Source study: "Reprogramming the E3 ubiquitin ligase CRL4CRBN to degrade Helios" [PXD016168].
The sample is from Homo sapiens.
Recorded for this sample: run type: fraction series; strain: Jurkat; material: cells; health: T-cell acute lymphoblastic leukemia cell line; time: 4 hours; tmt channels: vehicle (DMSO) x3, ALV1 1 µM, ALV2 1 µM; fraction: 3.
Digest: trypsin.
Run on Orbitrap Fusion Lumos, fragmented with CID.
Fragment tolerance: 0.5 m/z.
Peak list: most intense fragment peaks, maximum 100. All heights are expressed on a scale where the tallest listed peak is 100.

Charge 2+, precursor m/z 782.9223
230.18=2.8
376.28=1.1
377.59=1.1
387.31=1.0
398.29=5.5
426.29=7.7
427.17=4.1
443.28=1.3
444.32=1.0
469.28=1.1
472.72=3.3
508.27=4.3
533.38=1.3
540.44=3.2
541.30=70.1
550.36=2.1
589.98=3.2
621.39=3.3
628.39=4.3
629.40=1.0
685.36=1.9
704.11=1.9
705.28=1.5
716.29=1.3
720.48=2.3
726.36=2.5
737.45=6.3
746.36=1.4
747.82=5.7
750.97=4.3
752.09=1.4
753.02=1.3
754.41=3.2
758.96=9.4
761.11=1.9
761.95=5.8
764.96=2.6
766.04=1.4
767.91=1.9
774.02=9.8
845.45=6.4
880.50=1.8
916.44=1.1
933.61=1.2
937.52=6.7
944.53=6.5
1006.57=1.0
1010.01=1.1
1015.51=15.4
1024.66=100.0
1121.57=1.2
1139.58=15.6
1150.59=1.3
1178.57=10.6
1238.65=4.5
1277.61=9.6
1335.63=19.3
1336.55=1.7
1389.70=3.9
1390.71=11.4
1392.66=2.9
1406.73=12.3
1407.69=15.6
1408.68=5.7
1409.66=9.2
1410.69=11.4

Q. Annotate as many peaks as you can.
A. 387.31 [y3 +VLR], 550.36 [y4 +Y], 621.39 [y5 +A], 720.48 [y6 +V], 937.52 [y8 +GC[Carbamidomethyl]], 1024.66 [y9 +S], 1139.58 [y10 +D], 1238.65 [y11 +V], 426.29 [b2 +[TMT6plex]-PV], 541.30 [b3 +D], 628.39 [b4 +S], 845.45 [b6 +GC[Carbamidomethyl]], 944.53 [b7 +V], 1015.51 [b8 +A], 1178.57 [b9 +Y], 1277.61 [b10 +V], 1390.71 [b11 +L], 398.29 [a2], 774.02 [precursor-H2O^2+], 629.40 [b4 13C]

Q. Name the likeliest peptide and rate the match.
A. [TMT6plex]-PVDSGC[Carbamidomethyl]VAYVLR
Estimated probability: 99%
Alternatives: none